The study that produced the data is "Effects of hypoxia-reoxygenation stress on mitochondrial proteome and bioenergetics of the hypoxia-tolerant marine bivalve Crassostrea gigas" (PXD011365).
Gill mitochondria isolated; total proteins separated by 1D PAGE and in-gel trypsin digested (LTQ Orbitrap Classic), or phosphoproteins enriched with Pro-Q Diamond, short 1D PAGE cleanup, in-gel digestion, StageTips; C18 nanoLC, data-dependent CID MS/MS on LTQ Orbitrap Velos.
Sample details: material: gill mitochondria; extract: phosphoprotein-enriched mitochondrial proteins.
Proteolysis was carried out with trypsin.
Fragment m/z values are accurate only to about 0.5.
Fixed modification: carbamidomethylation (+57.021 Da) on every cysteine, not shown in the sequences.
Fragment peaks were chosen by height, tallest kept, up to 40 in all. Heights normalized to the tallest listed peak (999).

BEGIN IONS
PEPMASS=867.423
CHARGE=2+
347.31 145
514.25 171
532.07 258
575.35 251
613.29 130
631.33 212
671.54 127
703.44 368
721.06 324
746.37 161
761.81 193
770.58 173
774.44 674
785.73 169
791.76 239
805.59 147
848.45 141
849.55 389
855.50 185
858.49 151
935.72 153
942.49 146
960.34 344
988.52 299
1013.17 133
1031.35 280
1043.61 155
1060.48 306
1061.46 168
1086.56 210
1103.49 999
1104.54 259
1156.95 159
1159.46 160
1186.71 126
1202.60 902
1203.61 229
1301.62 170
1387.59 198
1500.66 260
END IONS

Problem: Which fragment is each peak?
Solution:
347.31  y(3) +LSK
575.35  y(5) +DI
703.44  y(6) +Q
774.44  y(7) +A
988.52  y(9) +DV
1103.49  y(10) +D
1202.60  y(11) +V
1301.62  y(12) +V
532.07  b(5)
631.33  b(6) +V
746.37  b(7) +D
960.34  b(9) +DV
1031.35  b(10) +A
1159.46  b(11) +Q
1387.59  b(13) +DI
1500.66  b(14) +L
855.50  y(8)-H2O
1086.56  y(10)-NH3
514.25  b(5)-H2O
613.29  b(6)-H2O
858.49  prec-H2O²⁺
1104.54  y(10) M+1
1203.61  y(11) M+1

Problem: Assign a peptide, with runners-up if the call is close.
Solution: STDEVVDDVAQDILSK, probability 0.99